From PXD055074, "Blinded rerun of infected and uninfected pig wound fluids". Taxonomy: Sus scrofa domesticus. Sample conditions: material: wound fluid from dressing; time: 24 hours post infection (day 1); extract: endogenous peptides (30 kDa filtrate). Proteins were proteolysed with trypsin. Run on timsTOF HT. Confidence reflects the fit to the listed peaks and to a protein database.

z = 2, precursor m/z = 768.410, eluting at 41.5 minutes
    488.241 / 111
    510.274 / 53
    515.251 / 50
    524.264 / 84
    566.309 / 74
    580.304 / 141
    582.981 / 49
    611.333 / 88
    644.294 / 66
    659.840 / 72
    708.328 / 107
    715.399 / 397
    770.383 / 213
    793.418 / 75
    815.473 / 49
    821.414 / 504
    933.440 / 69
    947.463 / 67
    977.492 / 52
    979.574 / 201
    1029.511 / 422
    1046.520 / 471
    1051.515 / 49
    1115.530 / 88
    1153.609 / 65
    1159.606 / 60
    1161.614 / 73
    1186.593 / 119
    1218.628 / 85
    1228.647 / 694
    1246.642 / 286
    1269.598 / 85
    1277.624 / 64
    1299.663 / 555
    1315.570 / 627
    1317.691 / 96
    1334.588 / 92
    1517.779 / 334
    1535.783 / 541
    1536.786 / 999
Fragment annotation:
mz,ion
715.399,y8
708.328,b7
821.414,b8
488.241,b10(2+)
1046.520,b11
1159.606,b12
580.304,b12(2+)
1246.642,b13
1317.691,b14
1153.609,y12-H2O
1228.647,b13-H2O
1299.663,b14-H2O
793.418,a8
Sequence: AVGHLDDLPGALSALS [very likely, 90%]
Calculated mass: 1534.7991 Da
Specificity: one end was not made by the enzyme